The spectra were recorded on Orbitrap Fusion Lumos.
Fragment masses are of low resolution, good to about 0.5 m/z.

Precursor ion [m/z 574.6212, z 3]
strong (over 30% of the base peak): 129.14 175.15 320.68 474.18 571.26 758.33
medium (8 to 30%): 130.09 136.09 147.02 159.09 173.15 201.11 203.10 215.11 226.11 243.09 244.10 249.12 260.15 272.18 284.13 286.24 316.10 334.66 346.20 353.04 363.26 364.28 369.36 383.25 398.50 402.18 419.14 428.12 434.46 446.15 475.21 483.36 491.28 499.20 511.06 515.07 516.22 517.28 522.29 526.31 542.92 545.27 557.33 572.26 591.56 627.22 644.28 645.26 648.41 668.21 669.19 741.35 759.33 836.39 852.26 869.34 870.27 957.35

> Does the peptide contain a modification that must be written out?
Yes. Modification list: cyclisation to pyroglutamate on the N-terminus.

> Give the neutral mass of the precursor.
From (m/z − 1.00728) × 3 we get 1720.842 Da.

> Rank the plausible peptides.
(-17.03)-QHPQPPPAQNQNQVR (almost certain)

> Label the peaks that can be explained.
474.18 -> b4 | 175.15 -> y1 | 758.33 -> y6 | 571.26 -> b5 | 475.21 -> b4 13C | 516.22 -> y4 | 668.21 -> b6 | 249.12 -> b2 | 759.33 -> y6 13C | 644.28 -> y5 | 334.66 -> b6++ | 627.22 -> y5-NH3 | 402.18 -> y3 | 446.15 -> a4 | 741.35 -> y6-NH3 | 836.39 -> b8 | 517.28 -> y4 13C | 957.35 -> y8 | 286.24 -> b5++ | 669.19 -> b6 13C | 383.25 -> b7++ | 419.14 -> b8++ | 499.20 -> y4-NH3

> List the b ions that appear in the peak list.
b2, b4, b5, b6, b7 and b8.

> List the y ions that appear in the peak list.
y1, y3, y4, y5, y6 and y8.